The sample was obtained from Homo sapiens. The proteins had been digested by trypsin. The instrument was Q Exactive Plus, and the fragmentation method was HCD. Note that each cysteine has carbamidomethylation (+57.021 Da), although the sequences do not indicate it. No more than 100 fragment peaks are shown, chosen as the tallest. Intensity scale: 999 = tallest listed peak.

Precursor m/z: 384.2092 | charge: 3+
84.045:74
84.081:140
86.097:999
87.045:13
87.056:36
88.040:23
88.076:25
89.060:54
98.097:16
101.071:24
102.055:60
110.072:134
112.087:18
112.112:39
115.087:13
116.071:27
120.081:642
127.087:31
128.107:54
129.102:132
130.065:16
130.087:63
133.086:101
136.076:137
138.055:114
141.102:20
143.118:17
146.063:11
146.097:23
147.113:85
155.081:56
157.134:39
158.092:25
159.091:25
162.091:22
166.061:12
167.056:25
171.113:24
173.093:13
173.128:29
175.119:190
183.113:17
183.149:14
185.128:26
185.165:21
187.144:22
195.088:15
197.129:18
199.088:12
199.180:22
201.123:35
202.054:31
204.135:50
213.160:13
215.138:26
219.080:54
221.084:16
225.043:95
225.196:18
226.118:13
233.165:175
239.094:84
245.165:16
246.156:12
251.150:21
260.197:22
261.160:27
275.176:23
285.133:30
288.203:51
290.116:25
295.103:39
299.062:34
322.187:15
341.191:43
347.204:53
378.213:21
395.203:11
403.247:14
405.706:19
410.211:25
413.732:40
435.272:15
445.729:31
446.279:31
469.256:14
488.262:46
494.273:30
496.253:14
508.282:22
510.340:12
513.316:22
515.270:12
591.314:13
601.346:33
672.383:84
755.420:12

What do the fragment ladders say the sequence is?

Neutral precursor mass: 1149.606 Da, from m/z 384.2092 at charge 3+.

y series, reading in from the C-terminus, initial value water plus a proton (19.018):
y1 147.113: +128.095 = K
y2 204.135: +57.022 = G
y3 341.191: +137.056 = H
y4 488.262: +147.071 = F
y5 601.346: +113.084 = L/I
y6 672.383: +71.037 = A
Remaining mass between the last y ion and MH+: 478.23 = a gap, not read here

Sequence with mass gaps: {478.23}ALFHGK. Read L as L or I.

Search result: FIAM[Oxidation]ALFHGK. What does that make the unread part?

Gap 478.23 -> FIAM[Oxidation] (478.225)
Calculated mass 1149.600 Da; observed 1149.606 Da.

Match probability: 99%
Matched peaks: 147.113 y1; 204.135 y2; 341.191 y3; 488.262 y4; 601.346 y5; 672.383 y6; 410.211 y7 2+; 445.729 y8 2+; 261.160 b2; 129.102 y1-H2O; 130.087 y1-NH3; 755.420 y7-CH4SO; 378.213 y7-CH4SO 2+; 413.732 y8-CH4SO 2+; 233.165 a2; 157.134 int. IA-CO; 185.128 int. IA; 195.088 int. HG; 219.080 int. AM[Oxidation]; 285.133 int. FH; 290.116 int. AM[Oxidation]A; 469.256 int. ALFH; 84.081 imm. K-NH3; 86.097 imm. L/I; 110.072 imm. H; 120.081 imm. F